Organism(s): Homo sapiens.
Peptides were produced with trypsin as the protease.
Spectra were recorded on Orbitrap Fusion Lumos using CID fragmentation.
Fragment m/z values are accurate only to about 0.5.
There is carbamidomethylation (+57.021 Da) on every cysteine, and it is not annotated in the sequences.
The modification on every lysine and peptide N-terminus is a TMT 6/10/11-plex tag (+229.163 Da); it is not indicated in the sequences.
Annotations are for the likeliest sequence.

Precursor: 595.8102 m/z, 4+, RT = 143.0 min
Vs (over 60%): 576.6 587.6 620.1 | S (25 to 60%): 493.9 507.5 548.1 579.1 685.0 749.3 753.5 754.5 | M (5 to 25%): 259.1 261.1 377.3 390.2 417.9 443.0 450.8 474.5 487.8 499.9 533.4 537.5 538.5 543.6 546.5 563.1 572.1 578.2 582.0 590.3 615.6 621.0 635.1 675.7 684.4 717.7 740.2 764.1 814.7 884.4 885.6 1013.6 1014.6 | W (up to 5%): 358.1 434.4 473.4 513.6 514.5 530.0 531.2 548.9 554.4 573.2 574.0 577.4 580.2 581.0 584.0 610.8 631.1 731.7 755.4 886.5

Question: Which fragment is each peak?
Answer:
259.1: a(1)
417.9: y(5)++
434.4: b(2)
443.0: b(6)++
474.5: y(6)++
499.9: y(11)+++
507.5: b(7)++
533.4: b(3)
543.6: y(12)+++
548.1: y(7)++
572.1: b(8)++
576.6: y(8)++
590.3: b(4)
615.6: b(9)++
620.1: y(9)++
684.4: y(10)++
749.3: y(11)++
753.5: b(5)
754.5: b(5) isotope
814.7: y(12)++
884.4: b(6)
1013.6: b(7)

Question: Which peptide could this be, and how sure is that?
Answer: GFVGYMEESGFLPHSHK [0.99]

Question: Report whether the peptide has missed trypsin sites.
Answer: Missed cleavages: none.

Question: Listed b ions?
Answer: b2, b3, b4, b5, b6, b7, b8 and b9.

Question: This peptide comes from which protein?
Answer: Transmembrane 9 superfamily member 1 (TM9SF1, O15321), residues 140 to 156.

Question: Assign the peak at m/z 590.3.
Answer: The peak at m/z 590.3 is assigned to b(4), which represents the first 4 residues (GFVG), charge 1+.